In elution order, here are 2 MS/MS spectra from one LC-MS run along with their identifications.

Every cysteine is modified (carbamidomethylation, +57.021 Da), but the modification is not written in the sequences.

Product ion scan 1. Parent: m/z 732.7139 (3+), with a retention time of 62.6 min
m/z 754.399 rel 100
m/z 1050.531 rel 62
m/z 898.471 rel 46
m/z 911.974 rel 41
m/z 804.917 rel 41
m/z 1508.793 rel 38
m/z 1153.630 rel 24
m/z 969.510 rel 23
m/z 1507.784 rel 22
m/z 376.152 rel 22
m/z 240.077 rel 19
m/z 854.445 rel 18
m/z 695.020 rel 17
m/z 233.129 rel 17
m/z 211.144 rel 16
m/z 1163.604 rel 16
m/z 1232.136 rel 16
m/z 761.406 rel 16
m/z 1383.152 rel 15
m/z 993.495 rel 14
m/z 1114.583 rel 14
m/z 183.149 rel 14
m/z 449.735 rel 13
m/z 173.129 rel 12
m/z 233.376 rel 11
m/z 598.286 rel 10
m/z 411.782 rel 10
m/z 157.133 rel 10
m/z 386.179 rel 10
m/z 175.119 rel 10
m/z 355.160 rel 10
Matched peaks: y1 = 175.12 | y6 = 761.41 | y7 = 898.47 | y7++ = 449.74 | y8 = 969.51 | y10 = 1153.63 | y13 = 1507.78 | y13++ = 754.40 | y14++ = 804.92 | y15++ = 854.45 | y16++ = 911.97 | y17++ = 993.50 | y18+++ = 695.02 | b2 = 211.14 | a2 = 183.15 | internal PEQ = 355.16 | internal PYD = 376.15 | y13 isotope = 1508.79
Best hit: LPYDVTPEQALAHEEVKTR, 0.99

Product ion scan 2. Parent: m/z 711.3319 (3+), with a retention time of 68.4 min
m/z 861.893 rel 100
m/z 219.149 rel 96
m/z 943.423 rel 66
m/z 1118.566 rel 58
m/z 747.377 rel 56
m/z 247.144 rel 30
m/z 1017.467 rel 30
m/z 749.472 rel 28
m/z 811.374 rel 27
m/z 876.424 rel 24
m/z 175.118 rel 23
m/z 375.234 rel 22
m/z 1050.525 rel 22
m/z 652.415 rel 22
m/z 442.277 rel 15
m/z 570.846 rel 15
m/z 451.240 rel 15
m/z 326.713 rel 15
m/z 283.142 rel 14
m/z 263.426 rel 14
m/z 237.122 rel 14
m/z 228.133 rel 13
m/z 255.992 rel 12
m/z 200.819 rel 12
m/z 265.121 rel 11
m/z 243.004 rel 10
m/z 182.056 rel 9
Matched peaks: y1 = 175.12 | y6 = 747.38 | y7 = 876.42 | y9 = 1118.57 | y13++ = 811.37 | y14++ = 861.89 | y15++ = 943.42 | b2 = 247.14 | a2 = 219.15
Best hit: VFYTECDVNKEGLECLR, 0.90

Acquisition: Source organism: Homo sapiens. Conditions of this sample: material: extracellular vesicles from monocyte-derived macrophages. For digestion, trypsin was used. Fragmentation | HCD.